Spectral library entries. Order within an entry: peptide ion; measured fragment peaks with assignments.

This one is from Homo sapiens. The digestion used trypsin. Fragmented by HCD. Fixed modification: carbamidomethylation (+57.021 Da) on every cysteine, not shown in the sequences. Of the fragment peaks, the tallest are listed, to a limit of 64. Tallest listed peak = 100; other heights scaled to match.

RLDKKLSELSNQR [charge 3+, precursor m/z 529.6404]
129.103 19
136.076 100
175.119 11 y1
186.088 23
200.140 6
217.083 6 int(SE)
249.161 97
269.107 15
277.156 30
299.172 10
312.204 11 b5-H2O++
321.210 37 b5++
363.753 9
368.747 21 b6-H2O++
369.244 7 b6-NH3++
377.752 43 b6++
385.221 47 b3
402.249 5
412.261 5 b7-H2O++
417.222 9 y3
421.269 16 b7++
433.211 12
433.702 9
454.271 5
464.256 8
476.786 5 b8-H2O++
485.790 22 b8++
490.239 38
497.729 18
504.255 51 y4
506.735 16
512.254 5
513.318 17 b4
517.965 5
520.310 5
523.637 29 precursor-H2O+++
523.968 37 precursor-NH3+++
537.803 7 y9++
542.333 20 b9++
563.274 21
568.265 5
585.847 5 b10++
601.851 16 y10++
611.783 6
617.341 43 y5
620.298 23
625.784 11
627.299 36
641.415 19 b5
646.813 5
647.306 16
655.817 90
691.376 10
712.354 10
738.335 6
746.381 28 y6
755.358 20
790.444 18
815.403 7 y7-H2O
833.414 73 y7
866.392 5
883.415 22
946.500 27 y8
1012.460 25
Confidence: very strong

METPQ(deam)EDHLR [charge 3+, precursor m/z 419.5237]
110.071 3 imm. H
120.081 2
122.061 2
127.148 1
129.102 3
136.076 3
140.071 12
149.024 100
152.220 1
167.034 10
167.082 3
167.541 2
170.063 9
171.112 5 int(TP-CO)
175.119 22 y1
185.092 11
185.165 3
188.074 35
198.058 2
199.108 22 int(TP)
203.102 9 int(ET-CO)
213.087 10 int(ET-H2O)
215.085 2
226.119 4
227.103 17 int(PQ(deam))
228.133 3
231.098 3 int(ET)
233.095 40 a2
233.117 2
237.779 2
243.079 2 b2-H2O
244.063 4
249.897 3
261.091 43 b2
264.135 4
273.285 2
288.203 17 y2
292.131 2
310.141 4
355.748 3
357.144 2
362.139 4 b3
425.261 39 y3
448.219 13 y7++
471.174 8 int(PQ(deam)ED)
498.738 4 y8++
505.745 2
540.289 20 y4
544.620 2
553.284 2
651.319 3 y5-H2O
669.331 36 y5
725.931 2
797.390 4
798.375 24 y6
895.430 11 y7
907.876 3
Confidence: very strong

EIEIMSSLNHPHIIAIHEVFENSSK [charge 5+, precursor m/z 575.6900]
110.072 24 imm. H
120.081 10 imm. F
129.066 20
129.102 9 y1-H2O
133.086 7
146.064 5
147.113 8 y1
169.133 14
191.085 9 int(MS-CO)
197.129 100
215.139 73 a2
217.137 20
219.080 6 int(MS)
225.123 23 b2-H2O
234.145 5 y2
235.120 10 int(HP)
243.134 18 b2
284.009 10
321.177 7 y3
354.167 21 b3-H2O
355.070 15
356.165 6 y6++
372.178 9 b3
435.219 9 y4
509.990 6
535.791 11
538.753 23 y9++
543.784 6
561.291 6
564.263 6 y5
565.543 6
565.797 18
566.046 10
594.297 6
598.302 7
614.321 7
630.816 7 y11++
658.008 8 y17+++
658.341 12 y17+++ 13C
660.863 7
681.868 6
687.354 6 y12++
690.357 6
695.702 7 y18+++
696.035 11 y18+++ 13C
711.330 22 y6
719.038 5
724.710 35 y19+++
733.281 6
742.054 8
748.049 15
753.722 66 y20+++
757.382 7
773.369 7
791.399 7
797.404 19 y21+++
810.399 22 y7
812.411 7
812.924 5
860.957 29 y15++
939.441 22 y8
1070.561 6
1076.504 13 y9
1183.654 9
Confidence: strong